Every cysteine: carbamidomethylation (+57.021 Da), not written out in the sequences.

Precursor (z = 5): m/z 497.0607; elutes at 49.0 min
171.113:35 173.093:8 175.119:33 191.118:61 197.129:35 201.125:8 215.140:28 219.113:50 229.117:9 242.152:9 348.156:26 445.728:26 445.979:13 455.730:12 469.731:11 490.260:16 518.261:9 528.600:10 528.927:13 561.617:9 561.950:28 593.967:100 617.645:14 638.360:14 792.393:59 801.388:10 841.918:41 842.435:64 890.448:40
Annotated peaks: int. IG 171.113, y1 175.119, a2 191.118, int. PV 197.129, b2 219.113, int. GLA 242.152, b3 348.156, y8^2 490.260, b5 518.261, y13^3 528.600, y14^3 561.617, y15^3 593.967, y16^3 617.645, y5 638.360, y13^2 792.393, y14^2 841.918, y7 842.435, y15^2 890.448
Assignment: FAEIGLAPVGDRFEHGFSFTKR
Est. probability: 99%
Mods: none; Formula: C115H169N31O31; Monoisotopic mass: 2480.2601 Da; Precursor error: +2.8 ppm; Share of listed intensity explained: 79%; From protein: Aminopeptidase (CCNA_02588, A0A0H3CB14); Residues: 63-84; Organism: Caulobacter vibrioides; Neutral mass: 2480.267 Da; Residues the ladder does not order: F1-A2, I4-G5, G10-E14, G16-F17, S18-K21

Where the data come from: Sample organism: Caulobacter vibrioides. Experimental condition: strain: NA1000 derivative; material: cells; extract: anti-FLAG co-immunoprecipitation after formaldehyde crosslinking. Cleaved with trypsin. The instrument was Q Exactive Plus, and the fragmentation method was HCD.